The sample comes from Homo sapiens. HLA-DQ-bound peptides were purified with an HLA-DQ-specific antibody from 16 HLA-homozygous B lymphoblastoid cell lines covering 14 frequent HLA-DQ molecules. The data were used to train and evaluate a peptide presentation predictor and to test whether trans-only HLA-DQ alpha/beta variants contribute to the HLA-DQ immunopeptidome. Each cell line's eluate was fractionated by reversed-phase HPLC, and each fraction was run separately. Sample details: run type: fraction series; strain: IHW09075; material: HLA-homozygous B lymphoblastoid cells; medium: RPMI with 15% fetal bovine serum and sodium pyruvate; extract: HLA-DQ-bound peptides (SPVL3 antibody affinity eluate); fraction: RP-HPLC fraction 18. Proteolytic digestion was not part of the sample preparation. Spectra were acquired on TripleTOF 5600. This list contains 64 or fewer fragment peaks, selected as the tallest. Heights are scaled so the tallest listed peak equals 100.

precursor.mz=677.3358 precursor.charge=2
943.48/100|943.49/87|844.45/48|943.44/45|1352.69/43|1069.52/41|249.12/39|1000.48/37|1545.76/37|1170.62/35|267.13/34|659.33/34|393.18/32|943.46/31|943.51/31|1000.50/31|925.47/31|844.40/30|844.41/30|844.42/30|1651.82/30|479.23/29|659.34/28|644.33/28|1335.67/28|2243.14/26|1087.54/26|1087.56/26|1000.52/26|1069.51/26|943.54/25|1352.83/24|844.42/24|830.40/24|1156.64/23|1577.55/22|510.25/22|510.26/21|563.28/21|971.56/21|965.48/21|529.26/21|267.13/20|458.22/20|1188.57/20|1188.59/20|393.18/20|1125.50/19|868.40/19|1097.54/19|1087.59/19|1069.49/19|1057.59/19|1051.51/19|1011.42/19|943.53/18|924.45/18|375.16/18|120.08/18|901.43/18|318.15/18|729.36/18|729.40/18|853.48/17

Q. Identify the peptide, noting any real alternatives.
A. IDEKGTEAVGSTF (prob. 99%)

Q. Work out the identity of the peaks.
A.
y2 267.13
y5 510.26
y9 868.40
y11²⁺ 563.28
b6 644.33
b8 844.41
b9 943.48
b10 1000.50
b11 1087.54
b12 1188.57
y2-H2O 249.12
y4-H2O 393.18
b9-H2O 925.47
b11-H2O 1069.52
F immonium 120.08

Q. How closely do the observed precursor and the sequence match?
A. Calc. m/z 677.3303, error +8.2 ppm.

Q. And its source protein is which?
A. Alpha-1-antiproteinase (SERPINA1, P34955, Bos taurus), residues 362 to 374.

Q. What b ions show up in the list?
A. b6, b8, b9, b10, b11 and b12.

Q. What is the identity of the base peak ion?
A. The ion b9 accounts for m/z 943.48: the first 9 residues (IDEKGTEAV), charge 1+.